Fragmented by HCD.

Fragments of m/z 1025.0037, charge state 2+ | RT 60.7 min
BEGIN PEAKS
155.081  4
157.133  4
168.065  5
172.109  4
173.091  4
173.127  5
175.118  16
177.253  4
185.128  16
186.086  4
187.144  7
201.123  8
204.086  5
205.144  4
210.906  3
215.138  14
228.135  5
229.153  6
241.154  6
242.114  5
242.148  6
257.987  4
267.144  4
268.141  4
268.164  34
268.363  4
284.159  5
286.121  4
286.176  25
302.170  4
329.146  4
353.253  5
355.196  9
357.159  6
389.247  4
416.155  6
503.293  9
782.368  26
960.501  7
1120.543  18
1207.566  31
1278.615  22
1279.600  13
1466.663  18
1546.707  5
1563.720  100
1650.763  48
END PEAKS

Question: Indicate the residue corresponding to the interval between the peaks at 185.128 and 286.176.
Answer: Taking the difference yields 101.048, in agreement with threonine (T), residue mass 101.048.

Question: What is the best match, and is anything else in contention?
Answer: IATISPGMASC[Carbamidomethyl]ENTLNTLR (0.99)

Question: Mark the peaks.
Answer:
y1 +R 175.118
y3 +TL 389.247
y4 +N 503.293
y8 960.501
y9 +C[Carbamidomethyl] 1120.543
y10 +S 1207.566
y11 +A 1278.615
y13 +GM 1466.663
y14 +P 1563.720
y14++ 782.368
y15 +S 1650.763
b2 +IA 185.128
b3 +T 286.176
b15 1546.707
b3-H2O 268.164
a2 157.133
internal PG 155.081
internal AT 173.091
internal IS-CO 173.127
internal TI-CO 187.144
internal IS 201.123
internal TI 215.138
internal LN 228.135
internal SPG 242.114
internal TIS-H2O 284.159
internal PGM 286.121
internal TIS 302.170
internal ISPG 355.196
internal PGMA 357.159

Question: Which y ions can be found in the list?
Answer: y1, y3, y4, y8, y9, y10, y11, y13, y14 and y15.

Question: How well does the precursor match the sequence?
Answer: We calculate m/z 1025.0088, so the error is -5.0 ppm.

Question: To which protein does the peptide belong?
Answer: Kinesin-like protein KIF2A (KIF2A, O00139), residues 527 to 545.

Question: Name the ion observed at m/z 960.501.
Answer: The peak at m/z 960.501 is assigned to y8, which represents the last 8 residues (ENTLNTLR), charge 1+.